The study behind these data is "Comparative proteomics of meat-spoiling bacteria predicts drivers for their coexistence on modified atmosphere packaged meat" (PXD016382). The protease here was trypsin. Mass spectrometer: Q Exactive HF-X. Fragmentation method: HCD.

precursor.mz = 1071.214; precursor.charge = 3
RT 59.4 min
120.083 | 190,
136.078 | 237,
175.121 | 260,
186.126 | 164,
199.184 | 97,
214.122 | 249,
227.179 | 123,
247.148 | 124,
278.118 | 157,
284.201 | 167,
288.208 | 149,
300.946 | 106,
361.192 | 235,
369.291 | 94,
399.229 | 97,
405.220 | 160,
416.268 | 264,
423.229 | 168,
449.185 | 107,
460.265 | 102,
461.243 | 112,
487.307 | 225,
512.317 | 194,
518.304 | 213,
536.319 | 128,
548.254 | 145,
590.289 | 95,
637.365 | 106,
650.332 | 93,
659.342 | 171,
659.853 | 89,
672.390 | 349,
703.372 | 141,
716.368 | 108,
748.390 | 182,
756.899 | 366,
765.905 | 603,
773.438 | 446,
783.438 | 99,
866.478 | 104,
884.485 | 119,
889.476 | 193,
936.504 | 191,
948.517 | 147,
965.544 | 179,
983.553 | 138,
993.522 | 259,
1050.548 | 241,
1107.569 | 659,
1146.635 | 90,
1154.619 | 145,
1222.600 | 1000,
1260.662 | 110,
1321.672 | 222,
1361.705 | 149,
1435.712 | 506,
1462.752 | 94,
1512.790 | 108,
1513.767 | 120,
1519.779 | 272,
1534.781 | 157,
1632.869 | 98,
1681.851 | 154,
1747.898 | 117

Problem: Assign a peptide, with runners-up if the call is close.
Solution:
#1 QPLTLTETVGNYNVFVNVDGGGYTGQAGAIR [probable]

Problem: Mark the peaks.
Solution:
* 175.121 = y1
* 288.208 = y2
* 416.268 = y4
* 487.307 = y5
* 672.390 = y7
* 773.438 = y8
* 936.504 = y9
* 993.522 = y10
* 1050.548 = y11
* 1107.569 = y12
* 1222.600 = y13
* 1321.672 = y14
* 1435.712 = y15
* 1534.781 = y16
* 1681.851 = y17
* 783.438 = b7
* 884.485 = b8
* 983.553 = b9
* 1154.619 = b11
* 423.229 = b4-NH3
* 536.319 = b5-NH3
* 637.365 = b6-NH3
* 866.478 = b8-H2O
* 965.544 = b9-H2O
* 1512.790 = b14-H2O
* 1513.767 = b14-NH3
* 186.126 = int NV-CO
* 214.122 = int NV
* 247.148 = int VF
* 278.118 = int NY
* 361.192 = int NVF
* 449.185 = int GNYN
* 460.265 = int NVFV
* 120.083 = imm F
* 136.078 = imm Y

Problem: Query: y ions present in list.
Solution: y1, y2, y4, y5, y7, y8, y9, y10, y11, y12, y13, y14, y15, y16 and y17.

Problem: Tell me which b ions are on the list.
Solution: b7, b8, b9 and b11.

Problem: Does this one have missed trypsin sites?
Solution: Missed cleavages: none.